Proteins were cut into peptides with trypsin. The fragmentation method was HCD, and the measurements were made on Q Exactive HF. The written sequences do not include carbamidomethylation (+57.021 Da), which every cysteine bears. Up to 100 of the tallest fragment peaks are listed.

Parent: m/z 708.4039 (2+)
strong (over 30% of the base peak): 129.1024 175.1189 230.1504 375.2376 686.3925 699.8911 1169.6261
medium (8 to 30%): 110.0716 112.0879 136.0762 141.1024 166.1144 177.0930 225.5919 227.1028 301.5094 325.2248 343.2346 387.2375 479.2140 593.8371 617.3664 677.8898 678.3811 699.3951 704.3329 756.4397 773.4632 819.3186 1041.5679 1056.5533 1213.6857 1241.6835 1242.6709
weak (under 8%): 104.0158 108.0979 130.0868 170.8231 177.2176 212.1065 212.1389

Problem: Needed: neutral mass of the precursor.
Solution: A neutral mass of 1414.793 Da follows from (m/z − 1.00728) × 2.

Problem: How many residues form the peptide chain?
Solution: A total of 12 residues.

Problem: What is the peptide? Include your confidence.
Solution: TKIGQDRIETVR (prob. 99%)

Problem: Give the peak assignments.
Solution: [(112.0879, "immonium R-NH3"), (175.1189, "y1"), (212.1389, "b2-H2O"), (230.1504, "b2"), (325.2248, "b3-H2O"), (343.2346, "b3"), (375.2376, "y3"), (387.2375, "y6++"), (593.8371, "y10++"), (617.3664, "y5"), (699.3951, "p-H2O++"), (699.8911, "p-NH3++"), (756.4397, "y6-NH3"), (773.4632, "y6"), (1041.5679, "b9"), (1056.5533, "y9-NH3"), (1169.6261, "y10-NH3"), (1213.6857, "a11"), (1241.6835, "b11")]

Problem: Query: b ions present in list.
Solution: b2, b3, b9 and b11.

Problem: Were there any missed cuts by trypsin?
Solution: Total missed: 2 (after K2 and R7).

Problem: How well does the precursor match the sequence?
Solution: That is an error of +2.8 ppm, since the calculated m/z is 708.4019.